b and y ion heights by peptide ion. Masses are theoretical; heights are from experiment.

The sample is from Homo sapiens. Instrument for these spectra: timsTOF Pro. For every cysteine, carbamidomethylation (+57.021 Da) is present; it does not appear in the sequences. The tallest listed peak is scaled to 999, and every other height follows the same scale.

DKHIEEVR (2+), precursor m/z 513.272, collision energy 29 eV
274.187 = 401 <y2>
381.188 = 614 <b3>
403.230 = 539 <y3>
494.272 = 721 <b4>
532.273 = 924 <y4>
623.315 = 385 <b5>
645.357 = 999 <y5>
752.357 = 358 <b6>
782.416 = 619 <y6>

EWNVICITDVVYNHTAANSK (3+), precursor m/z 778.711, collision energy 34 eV
316.129 = 992 <b2>
430.172 = 661 <b3>
503.241 = 977 <y9^2>
529.241 = 720 <b4>
591.310 = 514 <y6>
710.347 = 999 <y13^2>
728.369 = 507 <y7>
766.889 = 441 <y14^2>
842.411 = 411 <y8>
846.904 = 823 <y15^2>
903.446 = 705 <y16^2>
958.454 = 250 <b16^2>
1005.475 = 294 <y9>
1010.002 = 735 <y18^2>
1016.487 = 646 <b8>
1104.543 = 264 <y10>

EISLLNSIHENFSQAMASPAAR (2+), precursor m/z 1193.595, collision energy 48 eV
501.278 = 269 <y5>
556.334 = 531 <b5>
572.315 = 518 <y6>
670.377 = 437 <b6>
703.356 = 999 <y7>
989.483 = 724 <y10>
1007.552 = 325 <b9>
1136.595 = 325 <b10>

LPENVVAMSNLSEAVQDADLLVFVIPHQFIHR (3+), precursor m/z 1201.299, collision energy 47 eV
553.298 = 653 <b5>
572.330 = 622 <y4>
652.366 = 522 <b6>
723.404 = 638 <b7>
934.501 = 999 <y7>
1047.585 = 515 <y8>
1293.721 = 192 <y10>

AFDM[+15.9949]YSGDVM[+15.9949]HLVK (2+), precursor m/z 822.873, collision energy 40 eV
334.140 = 577 <b3>
496.324 = 855 <y4>
643.360 = 618 <y5>
742.428 = 999 <y6>
914.476 = 319 <y8>
1001.508 = 814 <y9>
1164.572 = 268 <y10>
1498.634 = 958 <b13>

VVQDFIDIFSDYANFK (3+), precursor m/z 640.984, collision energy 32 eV
589.298 = 867 <b5>
642.325 = 895 <y5>
757.352 = 999 <y6>
817.409 = 659 <b7>
844.384 = 575 <y7>
991.452 = 490 <y8>

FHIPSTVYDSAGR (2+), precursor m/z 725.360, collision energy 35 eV
285.135 = 999 <b2>
390.210 = 587 <y4>
398.219 = 768 <b3>
955.448 = 552 <y9>
1052.501 = 692 <y10>

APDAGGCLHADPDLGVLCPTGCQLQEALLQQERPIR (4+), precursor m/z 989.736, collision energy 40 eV
355.161 = 304 <b4>
533.225 = 484 <b11^2>
612.365 = 293 <y10^2>
695.806 = 572 <b14^2>
773.851 = 999 <b16^2>
830.393 = 232 <b17^2>
879.378 = 335 <b9>
941.502 = 505 <y15^2>
950.415 = 448 <b10>
1069.063 = 587 <y18^2>
1149.078 = 463 <y19^2>
1205.620 = 433 <y20^2>
1283.665 = 525 <y22^2>

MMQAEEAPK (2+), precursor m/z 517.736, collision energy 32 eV
391.147 = 999 <b3>
444.245 = 764 <y4>
573.288 = 588 <y5>
644.325 = 872 <y6>
772.384 = 940 <y7>
903.424 = 881 <y8>

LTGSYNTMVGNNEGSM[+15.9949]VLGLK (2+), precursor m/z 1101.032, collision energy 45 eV
430.302 = 835 <y4>
529.371 = 982 <y5>
820.460 = 729 <y8>
949.502 = 999 <y9>
1063.545 = 410 <y10>
1138.520 = 311 <b11>
1234.610 = 532 <y12>
1252.563 = 279 <b12>
1333.678 = 82 <y13>